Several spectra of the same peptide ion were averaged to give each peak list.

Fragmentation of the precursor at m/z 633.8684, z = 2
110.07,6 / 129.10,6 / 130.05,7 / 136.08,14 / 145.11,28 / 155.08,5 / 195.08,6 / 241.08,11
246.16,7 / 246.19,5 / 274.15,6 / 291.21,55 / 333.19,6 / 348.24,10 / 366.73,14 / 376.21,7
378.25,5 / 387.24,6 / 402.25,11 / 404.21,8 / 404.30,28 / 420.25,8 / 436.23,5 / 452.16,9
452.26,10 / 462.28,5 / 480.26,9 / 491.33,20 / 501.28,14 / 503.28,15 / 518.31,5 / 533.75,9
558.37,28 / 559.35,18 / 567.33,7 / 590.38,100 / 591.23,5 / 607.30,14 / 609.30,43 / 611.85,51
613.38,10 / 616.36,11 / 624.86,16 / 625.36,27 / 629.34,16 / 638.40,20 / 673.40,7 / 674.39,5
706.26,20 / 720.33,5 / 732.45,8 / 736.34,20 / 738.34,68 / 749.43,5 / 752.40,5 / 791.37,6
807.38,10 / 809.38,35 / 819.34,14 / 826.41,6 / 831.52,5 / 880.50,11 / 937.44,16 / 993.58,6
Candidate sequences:
#1 (+144.10)-EINQFSIK(+144.10), 99%
Formula: C52[13C]6H95N13[15N]2O16
Share of listed intensity explained: 27%
Cleavages seen: 7 of 7
Residues the ladder does not order: none
Assignments: whole tag (145.11), a1 (246.16), b1 (274.15), y1 (291.21), b2 (387.24), y2 (404.30), y3 (491.33), b3 (501.28), prec-H2O++ (624.86), prec-NH3++ (625.36), b4 (629.34), y4 (638.40), y5-NH3 (749.43), y6 (880.50), y7 (993.58)

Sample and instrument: This sample is of Plasmodium falciparum origin. Dissociation method: HCD.